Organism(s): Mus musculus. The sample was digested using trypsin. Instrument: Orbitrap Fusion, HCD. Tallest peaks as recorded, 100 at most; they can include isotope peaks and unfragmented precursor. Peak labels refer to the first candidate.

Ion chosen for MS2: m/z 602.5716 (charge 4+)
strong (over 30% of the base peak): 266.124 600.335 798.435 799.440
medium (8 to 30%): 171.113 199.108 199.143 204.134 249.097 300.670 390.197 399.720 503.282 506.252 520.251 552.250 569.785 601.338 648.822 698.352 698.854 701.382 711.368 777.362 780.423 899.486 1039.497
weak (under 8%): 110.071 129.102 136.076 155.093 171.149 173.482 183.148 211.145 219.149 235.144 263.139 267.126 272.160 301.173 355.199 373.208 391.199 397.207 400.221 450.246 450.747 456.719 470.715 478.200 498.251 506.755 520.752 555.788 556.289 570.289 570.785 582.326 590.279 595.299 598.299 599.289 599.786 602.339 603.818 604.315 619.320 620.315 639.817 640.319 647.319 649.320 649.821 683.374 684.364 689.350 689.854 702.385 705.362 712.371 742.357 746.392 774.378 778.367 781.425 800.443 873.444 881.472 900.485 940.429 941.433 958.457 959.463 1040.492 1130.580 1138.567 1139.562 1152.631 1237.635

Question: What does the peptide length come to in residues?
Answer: A total of 22 residues.

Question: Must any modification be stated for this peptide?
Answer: Yes, the peptide bears a diglycine remnant of ubiquitin on K6.

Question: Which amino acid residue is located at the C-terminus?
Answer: Lysine, K.

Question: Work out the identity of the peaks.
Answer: 110.071 H immonium; 129.102 y1-H2O; 136.076 Y immonium; 171.113 int GI; 171.149 int VV-CO; 183.148 int PL-CO; 199.108 int TP; 199.143 int VV; 204.134 y2; 211.145 int PL; 235.144 int YV-CO; 249.097 b2-NH3; 263.139 int YV; 266.124 b2; 267.126 b2 iso1; 272.160 int TGI; 300.670 y6++; 301.173 y6++ iso1; 373.208 int TGIT; 390.197 y4; 391.199 y4 iso1; 397.207 int TPTP; 399.720 y8++; 400.221 y8++ iso1; 450.246 y9++; 450.747 y9++ iso1; 470.715 b7++; 478.200 b4; 503.282 y5; 520.251 b8++; 520.752 b8++ iso1; 569.785 b9++; 570.289 b9++ iso1; 570.785 b9++ iso2; 582.326 y6-H2O; 600.335 y6; 601.338 y6 iso1; 602.339 y6 iso2; 619.320 b10++; 683.374 y7-H2O; 684.364 y7-NH3; 689.350 b12-H2O++; 689.854 b12-H2O++ iso1; 698.352 b12++; 698.854 b12++ iso1; 701.382 y7; 702.385 y7 iso1; 774.378 int PDGK[GG]YV; 777.362 b6; 778.367 b6 iso1; 780.423 y8-H2O; 781.425 y8-H2O iso1; 798.435 y8; 799.440 y8 iso1; 800.443 y8 iso2; 881.472 y9-H2O; 899.486 y9; 900.485 y9 iso1; 940.429 b7; 941.433 b7 iso1; 1039.497 b8; 1040.492 b8 iso1; 1138.567 b9; 1139.562 b9 iso1; 1152.631 y12-H2O; 1237.635 b10

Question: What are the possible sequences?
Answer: HQPDGK[GG]YVVVTGITPTPLGEGK
Match confidence: 0.99

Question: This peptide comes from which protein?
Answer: C-1-tetrahydrofolate synthase, cytoplasmic (Mthfd1, Q922D8), residues 365 to 386.

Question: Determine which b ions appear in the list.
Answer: b2, b4, b6, b7, b8, b9, b10 and b12.

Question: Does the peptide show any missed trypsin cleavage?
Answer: No missed cleavages.